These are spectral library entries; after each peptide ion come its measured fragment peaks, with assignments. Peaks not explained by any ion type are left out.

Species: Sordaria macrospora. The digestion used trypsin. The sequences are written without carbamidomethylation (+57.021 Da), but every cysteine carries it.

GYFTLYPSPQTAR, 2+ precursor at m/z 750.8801
<pre>
120.081 ... 178 (imm. F)
136.076 ... 129 (imm. Y)
175.119 ... 55 (y(1))
193.097 ... 68 (a(2))
221.092 ... 65 (b(2))
231.113 ... 28 (int. FT-H2O)
249.124 ... 23 (int. FT)
368.163 ... 36 (b(3))
451.199 ... 123 (b(4)-H2O)
469.206 ... 61 (b(4))
508.260 ... 26 (y(9)-NH3 2+)
555.291 ... 19 (y(5)-NH3)
564.279 ... 86 (b(5)-H2O)
572.316 ... 33 (y(5))
582.299 ... 21 (b(5))
659.343 ... 19 (y(6))
739.370 ... 31 (y(7)-NH3)
756.398 ... 999 (y(7))
919.464 ... 441 (y(8))
1032.543 ... 111 (y(9))
1133.598 ... 25 (y(10))
</pre>
Probability: 99%